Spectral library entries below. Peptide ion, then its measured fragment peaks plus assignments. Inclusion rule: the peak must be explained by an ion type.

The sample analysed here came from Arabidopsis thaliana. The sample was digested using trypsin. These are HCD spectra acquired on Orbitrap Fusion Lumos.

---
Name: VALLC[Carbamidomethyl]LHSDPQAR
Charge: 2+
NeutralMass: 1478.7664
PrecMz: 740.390
MZ: [171.112,175.118,284.196,471.266,542.252,655.335,673.323,690.855,731.383,731.883,810.382,923.466,1009.510,1083.494]
rel_int: [11,18,26,100,17,13,27,17,11,13,49,32,54,35]
annotation: ["b2","y1","b3","y4","y9^2","y11^2","y6","y12^2","precursor-18^2","precursor-18^2 isotope","y7","y8","b9","y9"]
Match probability: 99%

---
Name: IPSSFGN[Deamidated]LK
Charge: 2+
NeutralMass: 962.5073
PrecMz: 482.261
MZ: [120.081,129.102,130.086,147.113,157.097,167.081,183.149,185.092,211.144,242.186,254.113,260.196,272.124,298.176,375.223,407.155,416.713,425.719,432.244,473.255,579.313,591.240,648.335,666.345,686.312,704.323,735.367,753.377,832.419,850.429]
rel_int: [1,5,3,8,5,1,10,9,9,2,2,38,2,2,3,1,5,100,4,1,4,20,1,12,2,9,3,37,2,34]
annotation: ["F immonium","y1-18","y1-17","y1","internal PS-28","internal PS-18","a2","internal PS","b2","y2-18","internal PSS-18","y2","internal PSS","b3","y3","internal SFGN[Deamidated]","y8-18^2","y8^2","y4","precursor-18^2","y5","internal PSSFGN[Deamidated]","y6-18","y6","b7-18","b7","y7-18","y7","y8-18","y8"]
Match probability: 99%

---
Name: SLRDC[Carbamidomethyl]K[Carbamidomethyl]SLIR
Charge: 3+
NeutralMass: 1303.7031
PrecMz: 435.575
MZ: [173.128,175.119,201.123,271.176,288.203,337.221,357.224,400.689,401.287,408.231,408.725,417.236,429.571,429.903,452.719,470.308,472.251,488.318,544.287,552.800,604.286,609.341,632.281,673.434]
rel_int: [20,18,5,4,15,4,5,4,26,7,9,67,6,7,5,4,97,100,8,14,6,5,8,5]
annotation: ["a2","y1","b2","y2-17","y2","y5^2","b3","b6-17^2","y3","y6-18^2","y6-17^2","y6^2","precursor-18^3","precursor-17^3","b7^2","y4-18","b4","y4","y8-17^2","y8^2","a5","y9^2","b5","y5"]
Match probability: 90%

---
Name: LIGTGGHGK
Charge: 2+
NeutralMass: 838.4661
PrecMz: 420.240
MZ: [110.071,129.102,195.087,199.180,204.134,227.175,252.109,284.197,298.151,307.156,323.182,341.193,354.693,363.698,398.214,455.236,556.283,595.294,613.304,708.378,726.388]
rel_int: [2,9,2,88,3,15,1,2,2,2,1,7,3,3,3,9,7,24,100,3,12]
annotation: ["H immonium","y1-18","internal GH","a2","y2","b2","internal GGH","b3","y7-18^2","y7^2","y3-18","y3","y8-18^2","y8^2","y4","y5","y6","y7-18","y7","y8-18","y8"]
Match probability: 99%

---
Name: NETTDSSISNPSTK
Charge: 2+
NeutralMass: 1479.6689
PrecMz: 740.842
MZ: [185.091,203.102,216.097,226.082,227.065,244.092,248.160,327.129,328.114,345.140,414.234,428.177,432.244,543.203,546.287,561.214,610.293,633.319,731.835,732.334,746.403,833.435,920.467,1017.482,1035.492,1118.527,1136.540,1219.575,1237.587]
rel_int: [6,5,44,24,8,93,6,10,7,29,5,21,79,6,20,7,7,68,15,17,29,46,61,5,67,7,88,6,100]
annotation: ["internal PS","internal TT","a2","b2-18","b2-17","b2","y2","b3-18","b3-17","b3","y4-18","b4-18","y4","b5-18","y5","b5","y12-18^2","y6","precursor-18^2","precursor-18^2 isotope","y7","y8","y9","y10-18","y10","y11-18","y11","y12-18","y12"]
Match probability: 99%